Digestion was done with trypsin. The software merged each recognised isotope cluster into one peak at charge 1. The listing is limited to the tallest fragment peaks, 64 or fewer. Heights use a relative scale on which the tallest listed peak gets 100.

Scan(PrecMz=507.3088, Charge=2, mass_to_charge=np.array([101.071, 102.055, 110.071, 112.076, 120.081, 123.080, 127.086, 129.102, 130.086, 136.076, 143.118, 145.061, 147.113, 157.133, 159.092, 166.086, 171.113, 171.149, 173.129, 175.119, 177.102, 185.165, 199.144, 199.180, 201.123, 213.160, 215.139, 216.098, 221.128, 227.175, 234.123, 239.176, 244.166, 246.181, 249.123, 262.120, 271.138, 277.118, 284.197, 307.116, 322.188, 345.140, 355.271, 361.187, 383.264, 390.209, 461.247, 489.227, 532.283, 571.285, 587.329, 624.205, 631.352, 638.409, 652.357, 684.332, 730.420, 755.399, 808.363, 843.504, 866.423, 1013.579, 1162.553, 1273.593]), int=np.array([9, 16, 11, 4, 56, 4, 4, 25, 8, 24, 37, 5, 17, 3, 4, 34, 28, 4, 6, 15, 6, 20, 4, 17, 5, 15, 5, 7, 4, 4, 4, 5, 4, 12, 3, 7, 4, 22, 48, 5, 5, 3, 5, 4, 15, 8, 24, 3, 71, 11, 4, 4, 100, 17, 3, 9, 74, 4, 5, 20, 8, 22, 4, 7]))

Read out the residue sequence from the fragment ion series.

For the precursor at m/z 507.3088 in charge state 2+, the neutral mass is 1012.603 Da.

Starting from water plus a proton (19.018), the y series reads from the C-terminus:
y1 175.119: +156.101 = R
y3 390.209: +215.090 = perhaps N + T, or Q + S (order unknown)
y4 461.247: +71.038 = A
y5 532.283: +71.036 = A
y6 631.352: +99.069 = V
y7 730.420: +99.068 = V
y8 843.504: +113.084 = L/I
What is left from the last y ion to MH+: 170.11 = perhaps A + V, or G + L/I (order unknown)

The b-ion series, read from the N-terminus, with a start of 1.007 (one proton):
b2 171.113: +170.106 = perhaps A + V, or G + L/I (order unknown)
b3 284.197: +113.084 = L/I
b4 383.264: +99.067 = V

These singly charged ions give only part of the sequence: [gap 170.106]LVVAA[gap 215.090]R. Any L could be I.

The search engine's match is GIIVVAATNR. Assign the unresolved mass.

GI accounts for the 170.106 gap (calc. 170.106).
TN accounts for the 215.090 gap (calc. 215.091).
The whole peptide comes to 1012.603 Da, against 1012.603 measured.

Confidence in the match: almost certain
Peaks accounted for:
ion	m/z
y1+	175.119
y3+	390.209
y4+	461.247
y5+	532.283
y6+	631.352
y7+	730.420
y8+	843.504
b2+	171.113
b3+	284.197
b4+	383.264
a2+	143.118
a4+	355.271
VV-CO internal	171.149
IV-CO internal	185.165
VV internal	199.144
II-CO internal	199.180
IV internal	213.160
TN internal	216.098
II internal	227.175